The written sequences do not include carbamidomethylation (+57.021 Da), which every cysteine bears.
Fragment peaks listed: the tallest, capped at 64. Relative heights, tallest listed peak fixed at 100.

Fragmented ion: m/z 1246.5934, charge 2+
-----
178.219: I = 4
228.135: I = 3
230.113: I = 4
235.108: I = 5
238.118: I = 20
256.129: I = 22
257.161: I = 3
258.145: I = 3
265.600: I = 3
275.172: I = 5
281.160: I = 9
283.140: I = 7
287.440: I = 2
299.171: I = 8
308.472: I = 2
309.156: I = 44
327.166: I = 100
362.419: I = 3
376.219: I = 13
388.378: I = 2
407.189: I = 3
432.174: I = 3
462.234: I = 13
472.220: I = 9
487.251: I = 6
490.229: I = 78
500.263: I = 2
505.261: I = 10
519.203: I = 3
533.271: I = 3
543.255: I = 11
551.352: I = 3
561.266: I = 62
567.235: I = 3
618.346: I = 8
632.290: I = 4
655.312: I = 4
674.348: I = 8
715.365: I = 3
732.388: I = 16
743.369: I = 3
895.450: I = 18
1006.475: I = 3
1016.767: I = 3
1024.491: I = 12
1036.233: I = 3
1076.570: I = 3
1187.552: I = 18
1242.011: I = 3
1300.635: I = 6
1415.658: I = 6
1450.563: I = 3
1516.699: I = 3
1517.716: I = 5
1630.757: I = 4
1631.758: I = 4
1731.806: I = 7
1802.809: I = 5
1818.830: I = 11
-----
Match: [Delta:H(2)C(2)]-AGTAYAISTNTDIYEYNLETQK
Posterior probability: 90%
PTMs: an acetaldehyde adduct on the N-terminus
Monoisotopic mass: 2491.1755 Da
Mass error: -1.3 ppm
Intensity explained: 89%
Cleavages seen: 18 of 21
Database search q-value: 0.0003
Protein match: Peptidase S9, prolyl oligopeptidase active site domain protein (Fjoh_0636, A5FM97)
Organism: Flavobacterium johnsoniae
Precursor neutral mass: 2491.172 Da
Fragment ions:
-----
178.219: I = 4 ?
228.135: I = 3 a3+
230.113: I = 4 internal TQ
235.108: I = 5 internal AY
238.118: I = 20 b3-H2O+
256.129: I = 22 b3+
257.161: I = 3 y2-H2O+
258.145: I = 3 y2-NH3+
265.600: I = 3 ?
275.172: I = 5 y2+
281.160: I = 9 ?
283.140: I = 7 ?
287.440: I = 2 ?
299.171: I = 8 a4+
308.472: I = 2 ?
309.156: I = 44 b4-H2O+
327.166: I = 100 b4+
362.419: I = 3 ?
376.219: I = 13 y3+
388.378: I = 2 ?
407.189: I = 3 internal TAYA
432.174: I = 3 internal TNTD
462.234: I = 13 a5+
472.220: I = 9 b5-H2O+
487.251: I = 6 y4-H2O+
490.229: I = 78 b5+
500.263: I = 2 ?
505.261: I = 10 y4+
519.203: I = 3 ?
533.271: I = 3 a6+
543.255: I = 11 b6-H2O+
551.352: I = 3 ?
561.266: I = 62 b6+
567.235: I = 3 ?
618.346: I = 8 y5+
632.290: I = 4 ?
655.312: I = 4 ?
674.348: I = 8 b7+
715.365: I = 3 y6-NH3+
732.388: I = 16 y6+
743.369: I = 3 b8-H2O+
895.450: I = 18 y7+
1006.475: I = 3 y8-H2O+
1016.767: I = 3 ?
1024.491: I = 12 y8+
1036.233: I = 3 ?
1076.570: I = 3 ?
1187.552: I = 18 y9+
1242.011: I = 3 ?
1300.635: I = 6 y10+
1415.658: I = 6 y11+
1450.563: I = 3 ?
1516.699: I = 3 y12+
1517.716: I = 5 y12+ iso1
1630.757: I = 4 y13+
1631.758: I = 4 y13+ iso1
1731.806: I = 7 y14+
1802.809: I = 5 ?
1818.830: I = 11 y15+
-----

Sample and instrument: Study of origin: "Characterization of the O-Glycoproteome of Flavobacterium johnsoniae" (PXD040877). The sample comes from Flavobacterium johnsoniae UW101. The sample: strain: UW101; extract: SDS-PAGE gel bands, trypsin digest. Proteolysis was carried out with trypsin. Tandem mass spectra were obtained on Orbitrap Fusion Lumos.